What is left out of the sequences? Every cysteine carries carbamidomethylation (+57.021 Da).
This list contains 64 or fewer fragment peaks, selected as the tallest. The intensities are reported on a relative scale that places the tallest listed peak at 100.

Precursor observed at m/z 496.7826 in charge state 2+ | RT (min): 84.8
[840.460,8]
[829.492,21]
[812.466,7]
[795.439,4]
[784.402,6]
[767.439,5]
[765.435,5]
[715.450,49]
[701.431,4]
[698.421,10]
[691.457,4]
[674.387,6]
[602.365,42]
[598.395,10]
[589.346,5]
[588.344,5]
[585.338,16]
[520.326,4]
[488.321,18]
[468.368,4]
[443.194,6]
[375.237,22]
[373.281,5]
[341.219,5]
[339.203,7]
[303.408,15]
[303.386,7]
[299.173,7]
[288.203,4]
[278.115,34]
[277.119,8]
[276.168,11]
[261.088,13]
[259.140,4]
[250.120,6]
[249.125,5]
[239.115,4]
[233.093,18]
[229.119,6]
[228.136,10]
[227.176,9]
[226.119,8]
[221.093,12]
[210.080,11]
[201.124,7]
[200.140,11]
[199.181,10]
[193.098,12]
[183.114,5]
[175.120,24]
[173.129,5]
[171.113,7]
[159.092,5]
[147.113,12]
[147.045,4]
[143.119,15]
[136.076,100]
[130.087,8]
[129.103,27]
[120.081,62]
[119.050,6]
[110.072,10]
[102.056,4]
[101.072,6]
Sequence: YNLNIVTR (0.99)
Mods: none; Molecular formula: C44H73N13O13; Calculated monoisotopic mass: 991.5451 Da; Precursor mass error: +5.6 ppm; Intensity explained: 52%; From protein: LD05679p (Lipt1, Q8SX78); Residues whose order the peaks leave open: none
Ions assigned:
136.076 → immonium Y
173.129 → int(VT-CO)
175.120 → y1
183.114 → int(VT-H2O)
200.140 → int(NL-CO)
201.124 → int(VT)
228.136 → int(NL)
250.120 → a2
259.140 → y2-NH3
261.088 → b2-NH3
276.168 → y2
278.115 → b2
341.219 → int(LNI)
375.237 → y3
488.321 → y4
585.338 → y5-NH3
602.365 → y5
698.421 → y6-NH3
715.450 → y6
812.466 → y7-NH3
829.492 → y7

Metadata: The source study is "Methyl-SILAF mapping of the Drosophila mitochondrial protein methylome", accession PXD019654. Derived from Drosophila melanogaster. The peptides result from digestion with trypsin. Fragmentation mode: HCD.